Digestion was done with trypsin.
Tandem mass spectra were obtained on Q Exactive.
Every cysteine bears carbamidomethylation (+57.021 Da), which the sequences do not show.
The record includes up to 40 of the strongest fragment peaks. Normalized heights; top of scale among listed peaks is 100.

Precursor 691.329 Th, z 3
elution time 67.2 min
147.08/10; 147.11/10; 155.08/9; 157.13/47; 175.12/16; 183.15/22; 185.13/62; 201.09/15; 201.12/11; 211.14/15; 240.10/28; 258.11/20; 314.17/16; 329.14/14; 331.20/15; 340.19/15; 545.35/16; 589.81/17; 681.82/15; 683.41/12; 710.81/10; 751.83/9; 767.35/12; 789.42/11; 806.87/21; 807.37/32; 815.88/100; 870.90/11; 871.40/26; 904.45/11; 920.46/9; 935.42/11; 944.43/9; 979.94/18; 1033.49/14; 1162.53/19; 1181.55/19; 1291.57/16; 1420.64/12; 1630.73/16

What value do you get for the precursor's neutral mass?
2070.965 Da, found by subtracting 1.00728 from the m/z and multiplying the difference by 3.

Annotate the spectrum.
147.11 y1, 157.13 a2, 183.15 int PL-CO, 185.13 b2, 201.09 int AE, 211.14 int PL, 240.10 int EQ-H2O, 258.11 int EQ, 314.17 b3, 329.14 int AEQ, 340.19 int PLE, 545.35 y4, 710.81 y11++, 767.35 y12++, 789.42 y6, 806.87 y13-H2O++, 807.37 y13-NH3++, 815.88 y13++, 870.90 y14-H2O++, 871.40 y14-NH3++, 904.45 y7, 935.42 y15-H2O++, 944.43 y15++, 979.94 y16++, 1033.49 y8, 1162.53 y9, 1291.57 y10, 1630.73 y13

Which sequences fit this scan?
IAEQPLEEEEDEDRKNK (confidence 99%)

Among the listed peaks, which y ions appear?
y1, y4, y6, y7, y8, y9, y10, y11, y12, y13, y15 and y16.

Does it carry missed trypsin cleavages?
Cleavage did not occur after R14 and K15; the total is 2.

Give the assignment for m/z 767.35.
m/z 767.35 is identified as y12++, representing the last 12 residues (LEEEEDEDRKNK), charge 2+.